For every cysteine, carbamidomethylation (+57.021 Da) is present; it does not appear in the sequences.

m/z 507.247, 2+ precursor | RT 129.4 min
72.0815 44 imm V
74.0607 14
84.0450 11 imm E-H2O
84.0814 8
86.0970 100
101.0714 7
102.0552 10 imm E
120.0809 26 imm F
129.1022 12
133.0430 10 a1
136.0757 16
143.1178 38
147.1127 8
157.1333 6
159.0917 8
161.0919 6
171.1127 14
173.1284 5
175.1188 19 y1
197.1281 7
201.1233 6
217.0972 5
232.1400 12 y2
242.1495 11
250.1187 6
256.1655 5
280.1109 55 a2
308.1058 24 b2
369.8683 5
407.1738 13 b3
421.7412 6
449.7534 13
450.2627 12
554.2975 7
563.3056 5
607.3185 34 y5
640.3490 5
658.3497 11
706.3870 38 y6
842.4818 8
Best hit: CFVVFEGR
ID confidence: 90%
Calculated mass: 1012.4800 Da
Backbone bonds with an ion: 4 of 7
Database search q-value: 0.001
Precursor neutral mass: 1012.479 Da
Termini: one end was not made by the enzyme

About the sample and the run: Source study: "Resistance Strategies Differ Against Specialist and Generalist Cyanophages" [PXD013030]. Recorded for this sample: organism: Synechococcus; treatment: cyanophage infection. The digesting enzyme was trypsin. Instrument = Q Exactive; fragmentation = HCD.